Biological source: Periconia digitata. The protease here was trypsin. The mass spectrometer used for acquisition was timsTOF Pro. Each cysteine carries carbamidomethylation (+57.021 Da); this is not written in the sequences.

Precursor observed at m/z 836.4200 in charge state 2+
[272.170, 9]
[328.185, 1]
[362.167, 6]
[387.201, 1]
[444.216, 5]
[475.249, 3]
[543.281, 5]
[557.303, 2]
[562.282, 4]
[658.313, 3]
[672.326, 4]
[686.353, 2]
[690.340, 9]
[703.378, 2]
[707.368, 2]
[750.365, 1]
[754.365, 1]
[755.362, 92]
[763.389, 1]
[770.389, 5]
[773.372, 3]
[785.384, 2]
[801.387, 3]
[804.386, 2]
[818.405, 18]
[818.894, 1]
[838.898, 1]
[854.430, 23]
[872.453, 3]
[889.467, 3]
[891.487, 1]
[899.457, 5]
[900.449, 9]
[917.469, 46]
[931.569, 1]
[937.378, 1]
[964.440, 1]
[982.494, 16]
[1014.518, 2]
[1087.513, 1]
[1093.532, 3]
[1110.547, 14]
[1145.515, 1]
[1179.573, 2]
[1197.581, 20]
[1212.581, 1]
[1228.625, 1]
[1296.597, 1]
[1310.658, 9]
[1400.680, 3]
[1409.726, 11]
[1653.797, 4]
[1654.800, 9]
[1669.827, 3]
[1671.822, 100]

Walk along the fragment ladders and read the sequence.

The precursor at m/z 836.4200, charge 2+, has a neutral mass of 1670.825 Da.

We read the y series from the C-terminus, starting from water plus a proton (19.018):
y2 272.170: +253.152 = tentatively P + R, order unknown
y3 387.201: +115.031 = D
y4 444.216: +57.015 = G
y5 543.281: +99.065 = V
y6 658.313: +115.032 = D
y7 755.362: +97.049 = P
y8 854.430: +99.068 = V
y9 982.494: +128.064 = Q
y10 1110.547: +128.053 = Q
y11 1197.581: +87.034 = S
y12 1310.658: +113.077 = L/I
y13 1409.726: +99.068 = V
From the end of the y ladder to the whole peptide (MH+): 262.11 = tentatively D + F, order unknown

b series, read from the N-terminus, starting from a proton (1.007):
b 362.167: +361.160 = a gap (residues unknown)
b 475.249: +113.082 = L/I
b 562.282: +87.033 = S
b 690.340: +128.058 = Q
b 818.405: +128.065 = Q
b 917.469: +99.064 = V
b 1014.518: +97.049 = P
b 1228.625: +214.107 = tentatively D + V, order unknown
b 1400.680: +172.055 = tentatively D + G, order unknown
Last b ion to whole peptide (MH+, less water): 253.14 = tentatively P + R, order unknown

Sequence with mass gaps: (262.11 Da)VLSQQVPDVGD(253.152 Da). L is written for L/I.

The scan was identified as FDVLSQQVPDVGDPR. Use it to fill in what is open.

- FD: calculated 262.095, observed 262.11
- PR: calculated 253.154, observed 253.152
The peptide's calculated mass is 1670.826 Da.

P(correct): 99%
Annotation: 272.170 = y2 | 387.201 = y3 | 444.216 = y4 | 543.281 = y5 | 658.313 = y6 | 755.362 = y7 | 854.430 = y8 | 982.494 = y9 | 1110.547 = y10 | 1197.581 = y11 | 1310.658 = y12 | 1409.726 = y13 | 362.167 = b3 | 475.249 = b4 | 562.282 = b5 | 690.340 = b6 | 818.405 = b7 | 917.469 = b8 | 1014.518 = b9 | 1228.625 = b11 | 1400.680 = b13 | 1093.532 = y10-NH3 | 1179.573 = y11-H2O | 754.365 = y14-NH3++ | 672.326 = b6-H2O | 801.387 = b7-NH3 | 899.457 = b8-H2O | 900.449 = b8-NH3 | 889.467 = a8 | 1671.822 = precursor | 328.185 = internal-DVL